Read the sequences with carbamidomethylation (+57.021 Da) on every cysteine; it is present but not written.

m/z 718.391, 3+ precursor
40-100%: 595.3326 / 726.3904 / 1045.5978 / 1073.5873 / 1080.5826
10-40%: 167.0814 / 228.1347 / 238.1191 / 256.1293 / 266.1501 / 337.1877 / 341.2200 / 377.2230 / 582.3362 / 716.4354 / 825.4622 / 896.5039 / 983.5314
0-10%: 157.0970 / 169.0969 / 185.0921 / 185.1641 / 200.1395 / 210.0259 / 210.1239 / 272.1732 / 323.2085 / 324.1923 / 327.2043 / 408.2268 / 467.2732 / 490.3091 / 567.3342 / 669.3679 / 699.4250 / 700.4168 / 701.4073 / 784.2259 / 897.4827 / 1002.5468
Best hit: RAPAAQPPAAAAPSAVGSPAAAPR
ID confidence: high
Other possibilities: none close
Modified residues: none; Theoretical neutral mass: 2152.1501 Da; Share of listed intensity explained: 83%; Bond coverage: 11 of 23; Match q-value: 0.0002
Peak annotations: 272.1732 y2, 582.3362 y6, 669.3679 y7, 726.3904 y8, 825.4622 y9, 896.5039 y10, 983.5314 y11, 1080.5826 y12, 467.2732 b5, 595.3326 b6, 1002.5468 b11, 1073.5873 b12, 567.3342 a6, 1045.5978 a12, 157.0970 int. VG, 167.0814 int. PS-H2O, 169.0969 int. AP, 185.0921 int. PS, 228.1347 int. AVG, 238.1191 int. APS-H2O, 256.1293 int. APS, 266.1501 int. PPA, 337.1877 int. PPAA, 408.2268 int. PPAAA

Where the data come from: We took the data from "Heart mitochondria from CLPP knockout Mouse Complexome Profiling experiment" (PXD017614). The material is from Mus musculus. Sample conditions: material: heart mitochondria; extract: digitonin, BN-PAGE gel slices. The proteins had been digested by trypsin. These spectra were measured on Q Exactive. The peak lists were processed by MaxQuant, which moves fragments of known charge to their 1+ m/z.